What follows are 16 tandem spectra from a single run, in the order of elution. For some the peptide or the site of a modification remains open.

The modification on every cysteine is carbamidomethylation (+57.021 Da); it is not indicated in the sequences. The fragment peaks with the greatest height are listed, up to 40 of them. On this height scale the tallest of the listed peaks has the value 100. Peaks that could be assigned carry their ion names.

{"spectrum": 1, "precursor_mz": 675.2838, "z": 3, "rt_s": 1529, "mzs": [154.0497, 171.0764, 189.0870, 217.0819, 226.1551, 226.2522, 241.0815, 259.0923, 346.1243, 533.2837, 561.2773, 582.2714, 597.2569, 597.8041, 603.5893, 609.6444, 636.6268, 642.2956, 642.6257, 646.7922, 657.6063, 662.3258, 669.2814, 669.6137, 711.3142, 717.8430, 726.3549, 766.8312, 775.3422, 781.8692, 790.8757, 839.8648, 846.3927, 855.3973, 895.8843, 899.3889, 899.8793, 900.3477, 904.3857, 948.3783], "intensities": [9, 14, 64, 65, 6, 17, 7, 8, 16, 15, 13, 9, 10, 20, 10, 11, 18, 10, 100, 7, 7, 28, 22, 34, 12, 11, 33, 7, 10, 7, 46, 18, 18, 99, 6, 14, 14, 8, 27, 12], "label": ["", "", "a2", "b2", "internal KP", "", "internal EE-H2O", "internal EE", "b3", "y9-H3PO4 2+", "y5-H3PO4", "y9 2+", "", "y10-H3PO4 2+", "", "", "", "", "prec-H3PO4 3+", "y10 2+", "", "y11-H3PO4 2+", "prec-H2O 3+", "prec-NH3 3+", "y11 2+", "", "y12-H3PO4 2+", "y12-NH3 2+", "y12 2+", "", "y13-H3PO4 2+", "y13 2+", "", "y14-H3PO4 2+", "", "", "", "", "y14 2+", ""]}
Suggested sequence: SEEEQEEGYRKPS[Phospho]YGR
Reliability: 90%
Next best: -
PTMs: phosphorylation on S13
Monoisotopic mass: 2022.8320 Da
Taxon: Arabidopsis thaliana
Precursor neutral mass: 2022.830 Da
Residues the ladder does not order: S1-E2, G8-R16

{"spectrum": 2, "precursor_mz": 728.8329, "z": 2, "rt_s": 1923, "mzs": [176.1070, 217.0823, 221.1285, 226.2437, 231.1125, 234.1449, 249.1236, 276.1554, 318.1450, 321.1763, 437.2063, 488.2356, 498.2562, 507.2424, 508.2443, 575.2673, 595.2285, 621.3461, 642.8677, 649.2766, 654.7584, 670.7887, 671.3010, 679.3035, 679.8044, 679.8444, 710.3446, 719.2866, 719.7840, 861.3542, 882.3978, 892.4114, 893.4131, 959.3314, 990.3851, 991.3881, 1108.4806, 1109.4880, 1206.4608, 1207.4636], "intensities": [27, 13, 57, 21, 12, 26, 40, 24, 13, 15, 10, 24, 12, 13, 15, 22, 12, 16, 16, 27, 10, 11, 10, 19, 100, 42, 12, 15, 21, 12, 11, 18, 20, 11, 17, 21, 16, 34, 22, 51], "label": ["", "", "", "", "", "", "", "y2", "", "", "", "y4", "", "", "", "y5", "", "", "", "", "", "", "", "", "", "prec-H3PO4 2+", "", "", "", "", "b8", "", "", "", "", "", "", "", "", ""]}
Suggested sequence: KGSSS[Phospho]EILSPDEK
Reliability: 30%
Next best: KGS[Phospho]SSEILSPDEK, probability 30%; KGSS[Phospho]SEILSPDEK, probability 30%
Precursor neutral mass: 1455.651 Da

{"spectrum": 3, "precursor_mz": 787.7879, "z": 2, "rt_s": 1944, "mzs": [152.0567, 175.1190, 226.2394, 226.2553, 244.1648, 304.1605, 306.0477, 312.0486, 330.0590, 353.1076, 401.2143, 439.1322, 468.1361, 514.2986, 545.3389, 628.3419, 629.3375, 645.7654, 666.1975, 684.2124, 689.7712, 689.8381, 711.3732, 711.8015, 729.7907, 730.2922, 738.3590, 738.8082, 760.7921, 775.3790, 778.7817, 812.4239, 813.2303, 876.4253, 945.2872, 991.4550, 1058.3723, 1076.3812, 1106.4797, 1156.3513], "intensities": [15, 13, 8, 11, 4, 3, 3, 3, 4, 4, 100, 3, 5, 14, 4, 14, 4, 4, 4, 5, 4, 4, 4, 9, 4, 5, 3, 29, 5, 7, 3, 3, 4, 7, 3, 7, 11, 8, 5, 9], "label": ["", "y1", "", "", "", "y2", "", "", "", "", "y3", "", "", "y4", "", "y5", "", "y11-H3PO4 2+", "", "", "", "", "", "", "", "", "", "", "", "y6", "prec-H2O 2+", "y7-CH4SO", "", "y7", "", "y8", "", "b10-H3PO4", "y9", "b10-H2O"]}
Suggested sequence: EGS[Phospho]DDDTM[Oxidation]NLPER
Reliability: 99%
Next best: -
PTMs: phosphorylation on S3 and oxidation on M8
Monoisotopic mass: 1573.5603 Da
Precursor neutral mass: 1573.561 Da
Residues the ladder does not order: E1-D4

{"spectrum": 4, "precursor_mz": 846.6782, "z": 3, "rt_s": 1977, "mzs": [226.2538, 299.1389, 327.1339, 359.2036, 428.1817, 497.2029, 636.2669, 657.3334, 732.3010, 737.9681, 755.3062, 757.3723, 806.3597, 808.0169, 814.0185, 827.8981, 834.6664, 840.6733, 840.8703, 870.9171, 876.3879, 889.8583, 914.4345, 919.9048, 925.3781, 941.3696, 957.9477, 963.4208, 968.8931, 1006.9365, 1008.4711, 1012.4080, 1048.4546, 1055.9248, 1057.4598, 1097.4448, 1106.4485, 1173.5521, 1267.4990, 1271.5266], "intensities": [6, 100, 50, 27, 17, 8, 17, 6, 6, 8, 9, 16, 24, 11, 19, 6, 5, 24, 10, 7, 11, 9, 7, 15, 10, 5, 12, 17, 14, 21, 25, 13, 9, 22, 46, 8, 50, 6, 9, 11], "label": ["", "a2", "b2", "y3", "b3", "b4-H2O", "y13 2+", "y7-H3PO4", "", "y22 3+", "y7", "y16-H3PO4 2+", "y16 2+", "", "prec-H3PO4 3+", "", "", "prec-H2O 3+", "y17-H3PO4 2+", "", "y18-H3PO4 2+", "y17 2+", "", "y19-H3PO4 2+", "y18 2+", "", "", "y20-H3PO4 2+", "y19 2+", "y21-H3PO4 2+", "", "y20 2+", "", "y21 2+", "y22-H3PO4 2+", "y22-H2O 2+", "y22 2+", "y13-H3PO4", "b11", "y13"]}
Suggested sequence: YYTSSSAS[Phospho]PSRPSSSSASAAS[Phospho]PSR
Reliability: 75%
Next best: YYTSSSAS[Phospho]PSRPSSSSAS[Phospho]AASPSR, probability 15%
Precursor neutral mass: 2537.013 Da

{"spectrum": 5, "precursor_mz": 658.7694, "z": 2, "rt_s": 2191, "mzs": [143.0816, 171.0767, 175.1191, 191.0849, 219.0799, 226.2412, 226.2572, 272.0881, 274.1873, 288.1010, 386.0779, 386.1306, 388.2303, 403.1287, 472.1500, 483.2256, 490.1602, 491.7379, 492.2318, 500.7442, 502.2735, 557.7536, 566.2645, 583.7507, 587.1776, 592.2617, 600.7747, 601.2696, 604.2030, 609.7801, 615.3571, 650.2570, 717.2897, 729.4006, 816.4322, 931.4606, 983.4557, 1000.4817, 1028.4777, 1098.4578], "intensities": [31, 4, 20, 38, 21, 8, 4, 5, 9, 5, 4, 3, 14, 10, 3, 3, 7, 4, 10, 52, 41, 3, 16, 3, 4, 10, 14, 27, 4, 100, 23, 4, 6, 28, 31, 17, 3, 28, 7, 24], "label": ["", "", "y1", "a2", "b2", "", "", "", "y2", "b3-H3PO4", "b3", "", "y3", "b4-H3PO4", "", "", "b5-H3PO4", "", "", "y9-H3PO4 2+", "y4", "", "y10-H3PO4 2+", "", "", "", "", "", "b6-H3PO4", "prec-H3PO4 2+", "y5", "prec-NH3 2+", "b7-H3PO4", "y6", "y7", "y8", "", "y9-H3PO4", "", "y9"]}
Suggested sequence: SMS[Phospho]DSNLNNVR
Reliability: 99%
Next best: -
PTMs: phosphorylation on S3
Monoisotopic mass: 1315.5228 Da
Precursor neutral mass: 1315.524 Da
Residues the ladder does not order: S1-M2

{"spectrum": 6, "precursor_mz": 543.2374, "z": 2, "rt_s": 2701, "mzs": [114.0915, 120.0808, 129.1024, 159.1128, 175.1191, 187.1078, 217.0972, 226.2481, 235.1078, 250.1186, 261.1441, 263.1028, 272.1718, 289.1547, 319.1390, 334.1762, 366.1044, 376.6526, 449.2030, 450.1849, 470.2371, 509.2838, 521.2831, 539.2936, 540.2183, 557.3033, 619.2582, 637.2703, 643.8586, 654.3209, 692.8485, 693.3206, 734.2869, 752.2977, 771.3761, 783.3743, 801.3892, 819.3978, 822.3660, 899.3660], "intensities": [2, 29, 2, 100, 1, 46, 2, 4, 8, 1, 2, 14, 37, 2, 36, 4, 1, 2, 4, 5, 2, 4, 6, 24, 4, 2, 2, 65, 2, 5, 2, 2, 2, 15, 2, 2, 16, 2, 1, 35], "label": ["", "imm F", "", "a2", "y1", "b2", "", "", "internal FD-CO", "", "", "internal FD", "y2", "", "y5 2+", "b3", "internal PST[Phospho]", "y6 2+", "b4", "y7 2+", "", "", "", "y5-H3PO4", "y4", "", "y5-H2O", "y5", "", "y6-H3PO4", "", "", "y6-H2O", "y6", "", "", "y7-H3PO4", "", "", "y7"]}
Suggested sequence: SVFDPST[Phospho]PR
Reliability: 85%
Next best: SVFDPS[Phospho]TPR, probability 15%
PTMs: phosphorylation on T7
Monoisotopic mass: 1084.4590 Da
Precursor neutral mass: 1084.460 Da
Residues the ladder does not order: S1-V2, S6-T7

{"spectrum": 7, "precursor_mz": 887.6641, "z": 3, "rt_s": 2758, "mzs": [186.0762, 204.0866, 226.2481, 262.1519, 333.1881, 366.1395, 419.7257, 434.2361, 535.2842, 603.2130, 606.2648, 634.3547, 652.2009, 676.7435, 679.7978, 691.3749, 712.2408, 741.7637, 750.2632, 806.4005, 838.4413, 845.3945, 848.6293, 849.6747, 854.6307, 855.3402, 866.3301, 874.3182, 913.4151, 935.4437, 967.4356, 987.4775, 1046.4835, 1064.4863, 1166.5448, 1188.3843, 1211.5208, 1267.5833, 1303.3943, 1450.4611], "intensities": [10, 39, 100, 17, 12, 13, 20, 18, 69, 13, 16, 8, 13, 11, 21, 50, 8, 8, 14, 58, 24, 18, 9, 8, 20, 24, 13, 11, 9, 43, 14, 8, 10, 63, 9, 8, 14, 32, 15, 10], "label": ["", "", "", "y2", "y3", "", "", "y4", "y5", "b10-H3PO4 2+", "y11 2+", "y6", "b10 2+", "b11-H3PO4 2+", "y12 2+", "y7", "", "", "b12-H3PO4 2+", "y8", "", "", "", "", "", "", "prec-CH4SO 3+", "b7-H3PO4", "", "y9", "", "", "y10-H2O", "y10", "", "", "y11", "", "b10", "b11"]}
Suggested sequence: YM[Oxidation]HNNS[Phospho]ESEDFM[Oxidation]EEDGVTTASR
Reliability: 65%
Next best: YM[Oxidation]HNNSES[Phospho]EDFM[Oxidation]EEDGVTTASR, probability 30%
Taxon: Arabidopsis thaliana
Precursor neutral mass: 2659.970 Da

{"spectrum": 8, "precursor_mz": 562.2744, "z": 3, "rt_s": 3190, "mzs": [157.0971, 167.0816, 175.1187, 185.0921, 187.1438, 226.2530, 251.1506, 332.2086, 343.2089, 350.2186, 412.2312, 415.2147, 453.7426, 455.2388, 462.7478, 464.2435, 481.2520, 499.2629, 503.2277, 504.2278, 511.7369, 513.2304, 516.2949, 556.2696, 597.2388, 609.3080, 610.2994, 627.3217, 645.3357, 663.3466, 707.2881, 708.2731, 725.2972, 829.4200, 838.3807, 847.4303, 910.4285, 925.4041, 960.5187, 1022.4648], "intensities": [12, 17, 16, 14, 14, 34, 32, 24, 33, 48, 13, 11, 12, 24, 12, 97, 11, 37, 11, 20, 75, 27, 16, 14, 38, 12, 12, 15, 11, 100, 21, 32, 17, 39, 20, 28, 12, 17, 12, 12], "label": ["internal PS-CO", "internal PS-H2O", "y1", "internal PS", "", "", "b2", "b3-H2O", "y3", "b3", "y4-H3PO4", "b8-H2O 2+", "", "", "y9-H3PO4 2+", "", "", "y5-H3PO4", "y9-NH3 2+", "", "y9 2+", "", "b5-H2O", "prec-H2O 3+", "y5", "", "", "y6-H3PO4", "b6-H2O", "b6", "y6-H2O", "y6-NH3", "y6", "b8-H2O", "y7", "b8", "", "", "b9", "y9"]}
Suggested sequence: HLVPSEPSLQSS[Phospho]PAR
Reliability: 99%
Next best: -
PTMs: phosphorylation on S12
Monoisotopic mass: 1683.7981 Da
Precursor neutral mass: 1683.801 Da
Residues the ladder does not order: H1-L2, P4-E6, P7-S8, S11-S12, P13-A14

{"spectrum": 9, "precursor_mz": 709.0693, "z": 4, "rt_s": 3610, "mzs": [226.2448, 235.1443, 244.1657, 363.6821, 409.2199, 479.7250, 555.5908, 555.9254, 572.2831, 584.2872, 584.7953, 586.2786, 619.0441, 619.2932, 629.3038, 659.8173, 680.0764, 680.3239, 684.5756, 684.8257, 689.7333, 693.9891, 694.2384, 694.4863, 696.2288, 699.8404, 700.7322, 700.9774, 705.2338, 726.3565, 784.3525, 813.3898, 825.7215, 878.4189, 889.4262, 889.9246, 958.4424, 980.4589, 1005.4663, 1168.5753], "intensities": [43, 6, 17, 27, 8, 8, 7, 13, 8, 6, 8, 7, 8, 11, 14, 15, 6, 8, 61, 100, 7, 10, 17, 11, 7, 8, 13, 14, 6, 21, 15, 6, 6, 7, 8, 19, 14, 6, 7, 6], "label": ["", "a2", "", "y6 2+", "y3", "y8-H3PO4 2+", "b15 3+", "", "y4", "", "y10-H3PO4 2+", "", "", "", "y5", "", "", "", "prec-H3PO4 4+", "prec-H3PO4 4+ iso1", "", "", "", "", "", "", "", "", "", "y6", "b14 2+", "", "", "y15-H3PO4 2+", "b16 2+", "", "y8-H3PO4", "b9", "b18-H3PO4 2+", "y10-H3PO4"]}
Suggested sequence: VYHSHDGLAPHSHEPIYS[Phospho]PGYFSR
Reliability: 90%
Next best: -
PTMs: phosphorylation on S18
Monoisotopic mass: 2832.2446 Da
Precursor neutral mass: 2832.248 Da
Residues the ladder does not order: V1-A9, P10-E14, Y17-S18, F22-R24

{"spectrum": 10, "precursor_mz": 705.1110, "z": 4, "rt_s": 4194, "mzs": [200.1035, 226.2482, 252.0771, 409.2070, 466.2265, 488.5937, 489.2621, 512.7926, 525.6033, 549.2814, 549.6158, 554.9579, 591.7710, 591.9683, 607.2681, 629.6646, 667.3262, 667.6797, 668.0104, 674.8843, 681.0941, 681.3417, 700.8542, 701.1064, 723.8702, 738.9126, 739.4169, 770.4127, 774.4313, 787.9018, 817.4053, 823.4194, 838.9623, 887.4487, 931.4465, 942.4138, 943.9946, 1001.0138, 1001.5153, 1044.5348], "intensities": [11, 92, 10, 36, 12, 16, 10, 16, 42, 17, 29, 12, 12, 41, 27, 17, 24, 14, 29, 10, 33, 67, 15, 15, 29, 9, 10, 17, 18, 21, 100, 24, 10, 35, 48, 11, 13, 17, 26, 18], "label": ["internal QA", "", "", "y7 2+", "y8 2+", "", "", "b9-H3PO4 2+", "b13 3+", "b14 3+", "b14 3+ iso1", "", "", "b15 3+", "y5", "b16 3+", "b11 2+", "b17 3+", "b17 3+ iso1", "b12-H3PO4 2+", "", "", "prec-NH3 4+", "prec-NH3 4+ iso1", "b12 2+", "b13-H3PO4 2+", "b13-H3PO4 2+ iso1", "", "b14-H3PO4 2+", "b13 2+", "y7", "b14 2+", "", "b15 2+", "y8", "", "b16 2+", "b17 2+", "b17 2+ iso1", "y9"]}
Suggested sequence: RKPVHS[Phospho]HSLPNLQAQLNPLTDSER
Reliability: 45%
Next best: RKPVHSHS[Phospho]LPNLQAQLNPLTDSER, probability 45%
Precursor neutral mass: 2816.415 Da

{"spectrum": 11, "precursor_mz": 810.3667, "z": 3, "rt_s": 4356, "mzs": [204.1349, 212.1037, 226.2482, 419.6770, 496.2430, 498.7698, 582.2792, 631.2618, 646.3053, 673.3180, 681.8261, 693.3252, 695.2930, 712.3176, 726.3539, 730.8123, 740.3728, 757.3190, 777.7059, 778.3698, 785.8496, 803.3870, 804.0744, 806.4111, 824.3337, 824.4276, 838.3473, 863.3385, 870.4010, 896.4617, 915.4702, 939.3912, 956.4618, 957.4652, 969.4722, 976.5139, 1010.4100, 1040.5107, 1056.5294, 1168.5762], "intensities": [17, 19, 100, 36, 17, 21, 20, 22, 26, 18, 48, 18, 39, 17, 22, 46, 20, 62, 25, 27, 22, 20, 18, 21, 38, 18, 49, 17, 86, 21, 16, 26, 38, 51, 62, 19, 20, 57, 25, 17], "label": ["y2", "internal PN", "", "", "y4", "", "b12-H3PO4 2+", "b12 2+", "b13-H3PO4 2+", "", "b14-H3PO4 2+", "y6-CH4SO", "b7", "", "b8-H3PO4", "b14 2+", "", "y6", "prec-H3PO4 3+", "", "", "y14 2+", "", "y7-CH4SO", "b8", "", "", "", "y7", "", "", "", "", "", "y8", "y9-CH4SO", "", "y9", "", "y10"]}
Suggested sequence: SGS[Phospho]GGLREPPNEQAVLNM[Oxidation]YEGK
Reliability: 50%
Next best: S[Phospho]GSGGLREPPNEQAVLNM[Oxidation]YEGK, probability 40%
Taxon: Arabidopsis thaliana
Precursor neutral mass: 2428.078 Da

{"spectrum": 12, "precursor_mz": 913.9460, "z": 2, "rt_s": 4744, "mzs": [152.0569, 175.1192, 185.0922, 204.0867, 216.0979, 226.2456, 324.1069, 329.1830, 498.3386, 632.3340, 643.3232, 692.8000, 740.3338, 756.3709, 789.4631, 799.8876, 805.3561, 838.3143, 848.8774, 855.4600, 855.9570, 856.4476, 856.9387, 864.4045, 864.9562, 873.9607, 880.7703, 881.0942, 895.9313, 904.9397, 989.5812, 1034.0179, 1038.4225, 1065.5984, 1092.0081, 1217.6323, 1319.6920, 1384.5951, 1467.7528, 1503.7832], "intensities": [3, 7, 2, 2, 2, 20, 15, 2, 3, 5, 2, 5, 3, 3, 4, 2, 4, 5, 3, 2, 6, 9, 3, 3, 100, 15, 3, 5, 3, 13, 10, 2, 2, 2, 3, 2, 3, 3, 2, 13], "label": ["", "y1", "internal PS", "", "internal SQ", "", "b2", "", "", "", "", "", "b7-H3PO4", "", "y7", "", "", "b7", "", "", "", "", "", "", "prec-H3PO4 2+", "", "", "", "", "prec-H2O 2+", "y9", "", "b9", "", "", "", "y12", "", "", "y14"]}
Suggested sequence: RS[Phospho]PSSQDSLPGIALYR
Reliability: 90%
Next best: -
PTMs: phosphorylation on S2
Monoisotopic mass: 1825.8724 Da
Precursor neutral mass: 1825.877 Da
Residues the ladder does not order: R1-S2, P3-S4, S5-D7, S8-L9, P10-Y15

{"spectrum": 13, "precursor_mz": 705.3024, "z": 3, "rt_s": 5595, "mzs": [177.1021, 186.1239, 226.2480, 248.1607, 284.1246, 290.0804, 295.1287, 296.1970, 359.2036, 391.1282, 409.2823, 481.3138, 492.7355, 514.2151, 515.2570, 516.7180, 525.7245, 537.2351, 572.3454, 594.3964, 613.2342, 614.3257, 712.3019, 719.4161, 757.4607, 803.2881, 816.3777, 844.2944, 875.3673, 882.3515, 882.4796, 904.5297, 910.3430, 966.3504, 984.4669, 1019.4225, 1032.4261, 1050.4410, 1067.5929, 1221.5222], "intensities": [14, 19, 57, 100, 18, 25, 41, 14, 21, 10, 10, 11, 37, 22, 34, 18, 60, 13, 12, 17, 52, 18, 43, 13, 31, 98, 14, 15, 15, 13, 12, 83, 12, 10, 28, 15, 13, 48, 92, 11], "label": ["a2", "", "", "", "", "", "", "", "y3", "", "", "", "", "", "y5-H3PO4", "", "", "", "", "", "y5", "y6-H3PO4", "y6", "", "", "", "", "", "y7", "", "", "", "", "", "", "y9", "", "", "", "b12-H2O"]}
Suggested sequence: GFGNNVEETFGSYVSS[Phospho]PSR
Reliability: 75%
Next best: GFGNNVEETFGSYVS[Phospho]SPSR, probability 10%
Precursor neutral mass: 2112.885 Da

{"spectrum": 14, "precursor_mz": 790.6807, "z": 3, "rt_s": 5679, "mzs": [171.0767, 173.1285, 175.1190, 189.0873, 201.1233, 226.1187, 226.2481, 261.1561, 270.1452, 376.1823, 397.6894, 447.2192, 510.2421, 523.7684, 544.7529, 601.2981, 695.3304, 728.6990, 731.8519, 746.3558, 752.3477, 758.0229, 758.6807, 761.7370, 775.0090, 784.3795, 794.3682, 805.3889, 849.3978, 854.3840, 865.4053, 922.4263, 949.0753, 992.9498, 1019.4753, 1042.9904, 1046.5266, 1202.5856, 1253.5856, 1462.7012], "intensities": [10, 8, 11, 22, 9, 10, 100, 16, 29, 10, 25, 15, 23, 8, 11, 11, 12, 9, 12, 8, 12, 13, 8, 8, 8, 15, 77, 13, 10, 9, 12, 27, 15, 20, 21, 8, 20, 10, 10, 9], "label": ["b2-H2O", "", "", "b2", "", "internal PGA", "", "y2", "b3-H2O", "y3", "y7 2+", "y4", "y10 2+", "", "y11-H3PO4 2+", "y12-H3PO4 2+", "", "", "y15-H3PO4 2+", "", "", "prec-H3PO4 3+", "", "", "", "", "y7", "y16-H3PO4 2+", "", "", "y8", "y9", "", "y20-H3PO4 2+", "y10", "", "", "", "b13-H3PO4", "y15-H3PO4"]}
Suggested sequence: TSVSSNSFGGFLS[Phospho]PGAPSYADNK
Reliability: 99%
Next best: -
PTMs: phosphorylation on S13
Monoisotopic mass: 2369.0213 Da
Precursor neutral mass: 2369.020 Da
Residues the ladder does not order: T1-S2, V3-S13, P17-Y19, N22-K23

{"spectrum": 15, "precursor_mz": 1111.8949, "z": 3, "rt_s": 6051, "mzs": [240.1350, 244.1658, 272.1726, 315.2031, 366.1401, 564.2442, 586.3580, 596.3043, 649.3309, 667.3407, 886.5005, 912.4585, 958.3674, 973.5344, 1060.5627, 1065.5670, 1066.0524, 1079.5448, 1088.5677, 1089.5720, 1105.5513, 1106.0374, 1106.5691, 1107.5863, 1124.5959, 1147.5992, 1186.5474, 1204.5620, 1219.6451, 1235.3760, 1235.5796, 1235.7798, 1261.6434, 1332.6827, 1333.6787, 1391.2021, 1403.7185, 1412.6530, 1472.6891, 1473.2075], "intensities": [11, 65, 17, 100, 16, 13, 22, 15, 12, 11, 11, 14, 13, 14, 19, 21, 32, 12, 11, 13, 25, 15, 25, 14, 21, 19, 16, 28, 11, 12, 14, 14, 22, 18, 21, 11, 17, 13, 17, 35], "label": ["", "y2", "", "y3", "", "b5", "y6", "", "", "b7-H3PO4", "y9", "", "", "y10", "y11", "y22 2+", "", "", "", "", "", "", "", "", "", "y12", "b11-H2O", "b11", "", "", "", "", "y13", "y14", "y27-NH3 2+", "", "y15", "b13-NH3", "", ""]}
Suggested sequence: VSS[Phospho]PISNPQTLPQSSITLAANSSSSNVSAIAPK
Reliability: 55%
Next best: VS[Phospho]SPISNPQTLPQSSITLAANSSSSNVSAIAPK, probability 15%; VSSPIS[Phospho]NPQTLPQSSITLAANSSSSNVSAIAPK, probability 5%; something unlisted, probability 25%
Precursor neutral mass: 3332.663 Da

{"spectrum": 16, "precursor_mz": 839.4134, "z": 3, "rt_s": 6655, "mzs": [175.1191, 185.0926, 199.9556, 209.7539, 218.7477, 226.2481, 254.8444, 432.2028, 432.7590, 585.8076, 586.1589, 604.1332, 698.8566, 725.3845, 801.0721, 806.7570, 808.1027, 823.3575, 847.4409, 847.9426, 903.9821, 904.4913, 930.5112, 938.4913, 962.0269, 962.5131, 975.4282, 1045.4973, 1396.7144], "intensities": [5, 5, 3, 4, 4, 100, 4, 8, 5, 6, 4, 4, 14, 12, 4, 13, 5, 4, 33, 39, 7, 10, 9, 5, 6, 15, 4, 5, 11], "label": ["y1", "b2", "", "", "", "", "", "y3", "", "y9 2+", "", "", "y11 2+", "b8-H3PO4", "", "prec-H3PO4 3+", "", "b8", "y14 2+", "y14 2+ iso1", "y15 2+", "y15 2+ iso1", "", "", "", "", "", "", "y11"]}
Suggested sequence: SPSSS[Phospho]ALIPSIPEHELFLVPCR
Reliability: 25%
Next best: SPSS[Phospho]SALIPSIPEHELFLVPCR, probability 20%; SPS[Phospho]SSALIPSIPEHELFLVPCR, probability 20%; S[Phospho]PSSSALIPSIPEHELFLVPCR, probability 20%
Precursor neutral mass: 2515.218 Da

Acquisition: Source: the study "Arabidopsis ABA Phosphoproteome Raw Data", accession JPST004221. This sample is of Arabidopsis thaliana origin. Protein cleavage by trypsin. Acquisition details: instrument Q Exactive, fragmentation HCD.